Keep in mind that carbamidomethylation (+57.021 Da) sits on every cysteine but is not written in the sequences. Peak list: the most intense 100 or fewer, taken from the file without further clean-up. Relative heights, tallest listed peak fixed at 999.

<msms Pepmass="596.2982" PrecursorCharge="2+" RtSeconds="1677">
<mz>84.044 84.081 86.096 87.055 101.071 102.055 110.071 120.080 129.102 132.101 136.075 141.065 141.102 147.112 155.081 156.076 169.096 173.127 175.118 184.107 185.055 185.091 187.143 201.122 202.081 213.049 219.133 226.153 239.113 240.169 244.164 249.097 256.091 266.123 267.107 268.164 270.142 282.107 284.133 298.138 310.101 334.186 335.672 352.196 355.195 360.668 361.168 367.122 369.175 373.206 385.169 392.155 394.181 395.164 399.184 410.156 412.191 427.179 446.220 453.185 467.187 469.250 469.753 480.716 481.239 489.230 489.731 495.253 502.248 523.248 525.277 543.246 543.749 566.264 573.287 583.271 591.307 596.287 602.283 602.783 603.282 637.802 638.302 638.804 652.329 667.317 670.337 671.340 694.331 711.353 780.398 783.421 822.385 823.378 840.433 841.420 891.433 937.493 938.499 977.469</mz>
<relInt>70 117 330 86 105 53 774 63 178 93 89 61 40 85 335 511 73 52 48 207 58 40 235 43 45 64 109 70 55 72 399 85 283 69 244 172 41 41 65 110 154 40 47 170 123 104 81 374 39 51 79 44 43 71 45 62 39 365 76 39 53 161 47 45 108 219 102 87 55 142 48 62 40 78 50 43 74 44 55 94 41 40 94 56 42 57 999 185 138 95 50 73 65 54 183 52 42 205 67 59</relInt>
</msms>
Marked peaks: 156.076 -> y1 +H; 284.133 -> y2 +Q; 412.191 -> y3 +Q; 525.277 -> y4 +L; 711.353 -> y5 +W; 489.230 -> y7²⁺ +HE; 352.196 -> b3 +TLH; 481.239 -> b4 +E; 667.317 -> b5 +W; 780.398 -> b6 +L; 266.123 -> y2-H2O; 267.107 -> y2-NH3; 394.181 -> y3-H2O; 395.164 -> y3-NH3; 694.331 -> y5-NH3; 822.385 -> y6-H2O; 480.716 -> y7-NH3²⁺; 334.186 -> b3-H2O; 891.433 -> b7-NH3; 446.220 -> b7-NH3²⁺; 187.143 -> a2; 453.185 -> internal HEW; 84.044 -> imm. E-H2O; 86.096 -> imm. L/I; 101.071 -> imm. Q; 102.055 -> imm. E; 110.071 -> imm. H; 489.731 -> y7²⁺ isotope
Call: TLHEWLQQH - high
Chemical formula: C54H78N16O15
Theoretical neutral mass: 1190.5833 Da
Intensity explained: 33%
Bonds covered: 7 of 8
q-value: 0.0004
From protein: Multifunctional protein CAD (CAD, P27708)
Residues: 103-111
Termini: one end was not made by the enzyme

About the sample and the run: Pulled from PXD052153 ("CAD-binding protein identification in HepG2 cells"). Sample species: Homo sapiens. The study asks how CAD (trifunctional carbamoyl-phosphate synthase, aspartate transcarbamoylase, dihydroorotase) promotes cancer cell proliferation. FLAG-tagged CAD was affinity-purified from stably expressing HepG2 cells, and co-purifying proteins were identified by tandem mass spectrometry. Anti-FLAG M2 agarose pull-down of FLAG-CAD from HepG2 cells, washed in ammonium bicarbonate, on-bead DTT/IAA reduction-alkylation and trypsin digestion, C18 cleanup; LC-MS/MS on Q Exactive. Sample details: strain: HepG2; material: cell lysate; genotype: stable expression of FLAG-tagged CAD; treatment: pull-down with bait FLAG-CAD; extract: anti-FLAG M2 affinity purification, on-bead tryptic digest. Proteins were subjected to digestion with trypsin. The instrument in this experiment was Q Exactive; ions were fragmented by HCD.